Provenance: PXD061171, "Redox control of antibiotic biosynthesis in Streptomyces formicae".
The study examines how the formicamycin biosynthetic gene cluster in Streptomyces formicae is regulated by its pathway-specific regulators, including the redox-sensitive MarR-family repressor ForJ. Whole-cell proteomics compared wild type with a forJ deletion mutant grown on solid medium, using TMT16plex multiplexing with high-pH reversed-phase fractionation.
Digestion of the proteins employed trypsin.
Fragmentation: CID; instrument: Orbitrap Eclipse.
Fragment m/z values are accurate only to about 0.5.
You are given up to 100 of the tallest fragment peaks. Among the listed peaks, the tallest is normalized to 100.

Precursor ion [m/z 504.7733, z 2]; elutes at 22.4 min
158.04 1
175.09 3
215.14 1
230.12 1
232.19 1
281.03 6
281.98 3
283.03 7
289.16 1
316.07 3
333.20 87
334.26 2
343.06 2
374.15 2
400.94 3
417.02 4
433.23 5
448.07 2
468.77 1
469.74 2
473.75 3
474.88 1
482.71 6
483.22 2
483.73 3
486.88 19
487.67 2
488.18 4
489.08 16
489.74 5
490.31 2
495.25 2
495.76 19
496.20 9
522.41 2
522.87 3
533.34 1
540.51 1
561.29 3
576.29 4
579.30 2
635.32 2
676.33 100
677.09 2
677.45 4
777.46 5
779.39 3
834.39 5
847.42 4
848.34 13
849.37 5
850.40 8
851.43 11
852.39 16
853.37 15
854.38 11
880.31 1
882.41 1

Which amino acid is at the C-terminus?
It is arginine (R).

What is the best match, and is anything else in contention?
[TMTpro]-QGADTGR - very strong, 99%

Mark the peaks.
175.09 [y1]; 316.07 [y3-NH3]; 333.20 [y3]; 433.23 [b1]; 490.31 [b2]; 495.76 [parent-H2O^2+]; 561.29 [b3]; 576.29 [y6]; 676.33 [b4]; 777.46 [b5]; 834.39 [b6]

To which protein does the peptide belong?
AAA ATPase forming ring-shaped complexes (arc, A0A291Q4L0), residues 570 to 576.

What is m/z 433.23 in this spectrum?
The peak at m/z 433.23 comes from b1, that is, the first residue (Q), charge 1+.

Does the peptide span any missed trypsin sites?
Count: 0.

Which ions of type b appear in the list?
b1, b2, b3, b4, b5 and b6.